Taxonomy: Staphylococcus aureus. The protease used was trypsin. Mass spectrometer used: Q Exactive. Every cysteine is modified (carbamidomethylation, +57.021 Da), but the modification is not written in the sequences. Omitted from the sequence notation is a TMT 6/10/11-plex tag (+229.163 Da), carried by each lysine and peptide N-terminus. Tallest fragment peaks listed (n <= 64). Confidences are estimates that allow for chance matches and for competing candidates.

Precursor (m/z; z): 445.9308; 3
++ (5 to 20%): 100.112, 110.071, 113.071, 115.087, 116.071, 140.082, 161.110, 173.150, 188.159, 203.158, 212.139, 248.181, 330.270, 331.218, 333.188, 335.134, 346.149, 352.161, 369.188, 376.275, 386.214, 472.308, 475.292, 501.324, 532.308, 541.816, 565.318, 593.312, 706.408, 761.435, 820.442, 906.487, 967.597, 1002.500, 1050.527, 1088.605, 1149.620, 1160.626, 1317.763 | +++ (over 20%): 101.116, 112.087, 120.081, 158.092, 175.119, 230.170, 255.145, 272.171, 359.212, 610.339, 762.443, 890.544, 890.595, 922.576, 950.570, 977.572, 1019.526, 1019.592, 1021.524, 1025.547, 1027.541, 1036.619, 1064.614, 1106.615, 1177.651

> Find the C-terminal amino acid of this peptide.
R, that is, arginine.

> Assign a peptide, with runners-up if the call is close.
ESFKNPR (almost certain, 99%)

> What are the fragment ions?
b5 (1064.614), whole tag (230.170), b4 (950.570), y2-NH3 (255.145), a5 (1036.619), y1 (175.119), y6 (977.572), a4 (922.576), y2 (272.171), immonium F (120.081), immonium R-NH3 (112.087), b1 (359.212), y1-NH3 (158.092), y5 (890.544), y3-NH3 (369.188), a1 (331.218), b3 (593.312), a3 (565.318), int. SFKN (706.408), y3 (386.214)